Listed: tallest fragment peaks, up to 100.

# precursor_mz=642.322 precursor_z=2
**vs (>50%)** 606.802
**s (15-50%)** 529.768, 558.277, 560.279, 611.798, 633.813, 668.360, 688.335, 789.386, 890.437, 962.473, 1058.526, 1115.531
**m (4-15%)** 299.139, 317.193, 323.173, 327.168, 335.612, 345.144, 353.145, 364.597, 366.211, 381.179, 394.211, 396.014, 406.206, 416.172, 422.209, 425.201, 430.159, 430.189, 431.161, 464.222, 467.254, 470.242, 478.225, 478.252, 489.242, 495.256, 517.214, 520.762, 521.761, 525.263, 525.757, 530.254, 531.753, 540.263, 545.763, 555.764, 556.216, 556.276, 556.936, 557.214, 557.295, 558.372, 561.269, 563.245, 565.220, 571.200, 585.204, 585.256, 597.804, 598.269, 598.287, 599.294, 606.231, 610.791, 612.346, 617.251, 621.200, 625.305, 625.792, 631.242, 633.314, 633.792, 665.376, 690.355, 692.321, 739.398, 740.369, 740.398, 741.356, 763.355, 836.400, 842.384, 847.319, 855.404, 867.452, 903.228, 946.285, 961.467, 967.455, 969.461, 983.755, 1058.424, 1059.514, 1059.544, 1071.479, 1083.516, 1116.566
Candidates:
1. APGPATTQAGDAAR | 0.99
Intensity explained: 42% | Cleavages seen: 10 of 13 | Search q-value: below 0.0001 | Precursor neutral mass: 1282.629 Da | Specificity: one end was not made by the enzyme | Order not shown by the fragments: G10-D11, A12-R14
Assignments: y3 = 317.193 | b4 = 323.173 | int GPAT = 327.168 | a5 = 366.211 | b5 = 394.211 | y5 = 489.242 | b6 = 495.256 | y11-H2O 2+ = 520.762 | y11 2+ = 529.768 | y12 2+ = 558.277 | y6 = 560.279 | y13-H2O 2+ = 597.804 | y13-NH3 2+ = 598.287 | y13 2+ = 606.802 | precursor-H2O 2+ = 633.314 | precursor-NH3 2+ = 633.813 | y7 = 688.335 | y8 = 789.386 | y9 = 890.437 | y10 = 961.467 | b11 = 967.455 | y11 = 1058.526

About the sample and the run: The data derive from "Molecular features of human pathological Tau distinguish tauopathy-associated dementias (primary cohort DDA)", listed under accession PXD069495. The sample originates from Homo sapiens. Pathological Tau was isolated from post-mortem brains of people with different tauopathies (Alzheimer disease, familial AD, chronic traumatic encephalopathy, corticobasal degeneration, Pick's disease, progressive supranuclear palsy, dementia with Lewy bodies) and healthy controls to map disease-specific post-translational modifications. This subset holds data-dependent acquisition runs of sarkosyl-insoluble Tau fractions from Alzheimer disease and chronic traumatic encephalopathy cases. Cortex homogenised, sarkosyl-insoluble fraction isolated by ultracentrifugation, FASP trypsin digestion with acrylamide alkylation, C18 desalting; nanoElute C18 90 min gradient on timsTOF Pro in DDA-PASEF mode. The sample: material: cerebral cortex; clinical group: Alzheimer disease; extract: sarkosyl-insoluble fraction. Protein digestion was performed with trypsin. The spectra were recorded on timsTOF Pro.